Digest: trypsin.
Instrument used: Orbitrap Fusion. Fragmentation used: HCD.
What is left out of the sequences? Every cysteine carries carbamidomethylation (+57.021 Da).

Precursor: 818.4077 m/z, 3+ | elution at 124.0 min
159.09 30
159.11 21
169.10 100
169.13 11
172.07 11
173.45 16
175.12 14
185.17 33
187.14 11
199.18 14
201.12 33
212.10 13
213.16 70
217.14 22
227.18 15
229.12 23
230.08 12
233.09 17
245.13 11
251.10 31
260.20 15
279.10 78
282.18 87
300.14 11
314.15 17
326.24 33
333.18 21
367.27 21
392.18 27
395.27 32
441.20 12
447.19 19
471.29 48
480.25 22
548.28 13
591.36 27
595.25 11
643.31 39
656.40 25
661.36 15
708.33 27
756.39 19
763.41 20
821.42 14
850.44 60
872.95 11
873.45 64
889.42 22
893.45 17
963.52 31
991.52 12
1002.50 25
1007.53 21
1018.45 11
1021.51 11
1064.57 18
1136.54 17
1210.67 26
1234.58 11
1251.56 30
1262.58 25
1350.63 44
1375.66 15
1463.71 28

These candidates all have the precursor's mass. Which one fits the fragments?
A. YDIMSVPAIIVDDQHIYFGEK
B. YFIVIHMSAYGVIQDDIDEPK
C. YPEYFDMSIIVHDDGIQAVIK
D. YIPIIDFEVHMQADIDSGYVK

A (YDIMSVPAIIVDDQHIYFGEK). Ion types: b and y; matched: 13 for A, 1 for B, 1 for C and 2 for D.

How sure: secure, 99%
Identified fragments:
a2+: 251.10
b2+: 279.10
int. PAI: 282.18
int. IIV: 326.24
y3+: 333.18
b3+: 392.18
int. PAII: 395.27
int. DIMS: 447.19
y4+: 480.25
y5+: 643.31
y6+: 756.39
y15++: 872.95
y7+: 893.45
y8+: 1021.51
y9+: 1136.54
y10+: 1251.56
y11+: 1350.63
y12+: 1463.71